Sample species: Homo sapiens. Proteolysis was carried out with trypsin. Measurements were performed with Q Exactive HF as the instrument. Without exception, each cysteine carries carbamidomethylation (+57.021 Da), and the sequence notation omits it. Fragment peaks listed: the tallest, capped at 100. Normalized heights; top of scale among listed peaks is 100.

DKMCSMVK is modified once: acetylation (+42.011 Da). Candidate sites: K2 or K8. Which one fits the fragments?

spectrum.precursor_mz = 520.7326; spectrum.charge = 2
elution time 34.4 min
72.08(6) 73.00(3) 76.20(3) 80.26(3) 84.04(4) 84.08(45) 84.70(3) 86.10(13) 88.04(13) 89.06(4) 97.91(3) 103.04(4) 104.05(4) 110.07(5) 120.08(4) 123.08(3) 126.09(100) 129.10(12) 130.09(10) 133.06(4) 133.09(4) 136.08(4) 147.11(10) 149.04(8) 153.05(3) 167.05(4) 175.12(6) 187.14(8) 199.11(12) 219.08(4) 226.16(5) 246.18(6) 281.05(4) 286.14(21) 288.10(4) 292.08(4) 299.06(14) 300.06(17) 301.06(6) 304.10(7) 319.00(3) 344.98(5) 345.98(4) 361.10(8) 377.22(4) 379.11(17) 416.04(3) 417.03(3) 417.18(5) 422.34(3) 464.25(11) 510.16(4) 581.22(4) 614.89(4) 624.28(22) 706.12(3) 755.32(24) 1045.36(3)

Site assignment: K2 (DK(ac)MCSMVK). Agreement with b_2 at 286.14, y_5 at 624.28 and y_6 at 755.32 is found for K2 but not for K8.

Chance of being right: 98%
Labelled peaks: 126.09 imm(K(ac)-17), 84.08 imm(K-17), 755.32 y_6, 624.28 y_5, 286.14 b_2, 379.11 int(MCS), 88.04 a_1, 129.10 y_1-18, 464.25 y_4, 147.11 y_1, 130.09 y_1-17, 361.10 int(MCS-18), 72.08 imm(V), 246.18 y_2, 417.18 b_3, 377.22 y_3, 104.05 imm(M)